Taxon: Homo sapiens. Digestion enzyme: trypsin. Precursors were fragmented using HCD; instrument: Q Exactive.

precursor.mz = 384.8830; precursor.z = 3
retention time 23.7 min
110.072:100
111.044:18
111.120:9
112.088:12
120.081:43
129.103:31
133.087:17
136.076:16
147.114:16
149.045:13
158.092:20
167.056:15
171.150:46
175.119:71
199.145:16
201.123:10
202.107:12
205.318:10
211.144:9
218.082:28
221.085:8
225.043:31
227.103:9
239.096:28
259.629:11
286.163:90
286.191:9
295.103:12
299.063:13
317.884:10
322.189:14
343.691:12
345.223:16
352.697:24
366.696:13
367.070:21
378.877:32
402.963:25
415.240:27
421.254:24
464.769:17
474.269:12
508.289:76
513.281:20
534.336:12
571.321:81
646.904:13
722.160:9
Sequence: HSVH[Carbamidomethyl]TLVFR
ID confidence: 90%
PTMs: carbamidomethylation on H4
Formula: C52H81N17O13
Protein's organism: Homo sapiens
Observed mass: 1151.627 Da
Ions assigned: 110.072 is imm. H; 112.088 is imm. R-NH3; 120.081 is imm. F; 158.092 is y1-NH3+; 175.119 is y1+; 259.629 is b4++; 322.189 is y2+; 366.696 is b6++; 378.877 is precursor-H2O+++; 415.240 is y6++; 421.254 is y3+; 464.769 is y7++; 508.289 is y8++; 534.336 is y4+